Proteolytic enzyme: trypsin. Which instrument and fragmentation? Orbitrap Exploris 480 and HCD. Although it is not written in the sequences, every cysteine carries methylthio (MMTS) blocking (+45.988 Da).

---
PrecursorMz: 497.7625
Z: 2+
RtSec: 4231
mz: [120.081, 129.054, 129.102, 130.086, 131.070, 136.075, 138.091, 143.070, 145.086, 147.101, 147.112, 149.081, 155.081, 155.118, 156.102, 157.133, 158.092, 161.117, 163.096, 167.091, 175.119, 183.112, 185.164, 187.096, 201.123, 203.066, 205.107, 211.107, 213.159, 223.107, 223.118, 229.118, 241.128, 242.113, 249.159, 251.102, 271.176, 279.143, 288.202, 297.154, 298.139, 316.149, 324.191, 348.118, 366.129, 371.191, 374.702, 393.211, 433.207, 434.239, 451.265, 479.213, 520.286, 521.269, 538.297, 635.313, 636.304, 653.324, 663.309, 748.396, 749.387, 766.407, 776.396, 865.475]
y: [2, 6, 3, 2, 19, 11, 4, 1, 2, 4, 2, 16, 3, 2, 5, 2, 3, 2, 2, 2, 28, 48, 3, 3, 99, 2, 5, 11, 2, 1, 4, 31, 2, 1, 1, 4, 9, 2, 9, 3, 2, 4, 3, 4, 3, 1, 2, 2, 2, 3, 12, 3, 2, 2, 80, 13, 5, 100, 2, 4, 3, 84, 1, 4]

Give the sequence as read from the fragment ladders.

Taking the precursor at m/z 497.7625 with its charge of 2+, we get a neutral mass of 993.510 Da.

y series, reading in from the C-terminus, initial value water plus a proton (19.018):
y1 175.119: +156.101 = R
y2 288.202: +113.083 = L/I
y3 451.265: +163.063 = Y
y4 538.297: +87.032 = S
y5 653.324: +115.027 = D
y6 766.407: +113.083 = L/I
y7 865.475: +99.068 = V
Step from the final y ion to the whole peptide (MH+): 129.04 = E

Peptide match EVLDSYLR; calc. mass 993.513 Da. Note that the steps do not separate L from I.

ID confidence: confident
Ions assigned:
175.119 → y1
288.202 → y2
451.265 → y3
538.297 → y4
653.324 → y5
766.407 → y6
865.475 → y7
229.118 → b2
158.092 → y1-NH3
271.176 → y2-NH3
434.239 → y3-NH3
520.286 → y4-H2O
521.269 → y4-NH3
635.313 → y5-H2O
748.396 → y6-H2O
749.387 → y6-NH3
374.702 → y6-H2O++
211.107 → b2-H2O
324.191 → b3-H2O
201.123 → a2
185.164 → internal VL-CO
203.066 → internal DS
213.159 → internal VL
223.107 → internal SY-CO
251.102 → internal SY
298.139 → internal LDS-H2O
316.149 → internal LDS
348.118 → internal DSY-H2O
366.129 → internal DSY
479.213 → internal LDSY
136.075 → imm Y